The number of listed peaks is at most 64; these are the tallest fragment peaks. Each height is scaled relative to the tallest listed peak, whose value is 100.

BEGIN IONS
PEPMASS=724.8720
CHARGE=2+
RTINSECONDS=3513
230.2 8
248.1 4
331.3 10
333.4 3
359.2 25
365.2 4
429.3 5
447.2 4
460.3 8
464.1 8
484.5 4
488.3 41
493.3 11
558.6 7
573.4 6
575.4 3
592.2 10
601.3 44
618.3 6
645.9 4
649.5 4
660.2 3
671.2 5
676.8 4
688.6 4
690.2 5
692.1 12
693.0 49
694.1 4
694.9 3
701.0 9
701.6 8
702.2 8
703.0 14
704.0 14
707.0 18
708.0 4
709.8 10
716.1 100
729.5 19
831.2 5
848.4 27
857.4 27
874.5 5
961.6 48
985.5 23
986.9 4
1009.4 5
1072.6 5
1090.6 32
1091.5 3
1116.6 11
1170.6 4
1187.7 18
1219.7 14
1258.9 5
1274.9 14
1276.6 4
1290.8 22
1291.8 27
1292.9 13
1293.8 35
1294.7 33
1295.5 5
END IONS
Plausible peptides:
1. (+229.16)-EELQQQMASR 0.99
Modified residues: a TMT 6/10/11-plex tag on the N-terminus
Chemical formula: C56[13C]4H102N17[15N]O21S
Calculated monoisotopic mass: 1447.7292 Da
Bonds covered: 9 of 9
Order taken from the database: none
Peak identities: prec-H2O++ = 716.1 | y8+ = 961.6 | b3+ = 601.3 | b2+ = 488.3 | y9+ = 1090.6 | y7+ = 848.4 | b5+ = 857.4 | b1+ = 359.2 | b6+ = 985.5 | b4+ = 729.5 | b8+ = 1187.7 | b9+ = 1274.9 | b7+ = 1116.6 | y5+ = 592.2 | a1+ = 331.3 | y4+ = 464.1 | y6-H2O+ = 702.2 | a4+ = 701.6 | a2+ = 460.3 | a3+ = 573.4 | y9-H2O+ = 1072.6 | y4-NH3+ = 447.2 | b8-NH3+ = 1170.6 | y5-NH3+ = 575.4 | y9+ iso1 = 1091.5 | y3+ = 333.4

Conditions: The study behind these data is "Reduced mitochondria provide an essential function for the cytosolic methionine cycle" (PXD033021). The sample was taken from Paratrimastix pyriformis. Conditions of this sample: material: cells; tmt channels: differential centrifugation subcellular fractions (LOPIT). Cleaved with trypsin. Instrument: Orbitrap Fusion (fragmentation by CID). MS2 resolution: low (0.5 m/z tolerance).